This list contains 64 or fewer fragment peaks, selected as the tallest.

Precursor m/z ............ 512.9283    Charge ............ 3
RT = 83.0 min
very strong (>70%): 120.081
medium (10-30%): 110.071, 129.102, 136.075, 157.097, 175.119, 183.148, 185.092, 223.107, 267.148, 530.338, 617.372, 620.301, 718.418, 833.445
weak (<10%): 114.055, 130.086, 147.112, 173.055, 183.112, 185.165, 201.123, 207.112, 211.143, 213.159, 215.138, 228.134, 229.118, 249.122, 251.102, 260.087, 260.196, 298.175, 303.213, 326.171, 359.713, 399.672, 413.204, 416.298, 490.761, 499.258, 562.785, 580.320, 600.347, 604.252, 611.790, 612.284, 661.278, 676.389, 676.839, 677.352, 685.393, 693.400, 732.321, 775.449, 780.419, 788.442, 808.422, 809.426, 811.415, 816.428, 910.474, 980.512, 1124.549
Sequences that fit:
1) SPLDGSFDTSNLKR, 0.99
Modified residues: none | Error: +3.3 ppm | Intensity explained: 58% | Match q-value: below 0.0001 | Protein: Tryptophan permease (TAT2, P38967) | Precursor neutral mass: 1535.763 Da
Annotation:
* 120.081 = immonium F
* 157.097 = a2
* 173.055 = DG internal
* 175.119 = y1
* 183.148 = PL-CO internal
* 185.092 = b2
* 201.123 = LD-CO internal
* 211.143 = PL internal
* 228.134 = NL internal
* 229.118 = LD internal
* 260.087 = DGS internal
* 298.175 = b3
* 303.213 = y2
* 326.171 = PLD internal
* 359.713 = y6++
* 413.204 = b4
* 416.298 = y3
* 490.761 = y8++
* 530.338 = y4
* 562.785 = y10++
* 600.347 = y5-NH3
* 611.790 = y11-NH3++
* 617.372 = y5
* 620.301 = y11++
* 676.839 = y12++
* 718.418 = y6
* 833.445 = y7
* 980.512 = y8

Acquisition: The sample analysed here came from Saccharomyces cerevisiae. Sample details: material: whole cell lysate, affinity pulldown eluate; medium: YPD; time: mid-exponential phase. Protease used: trypsin. Source instrument: Q Exactive.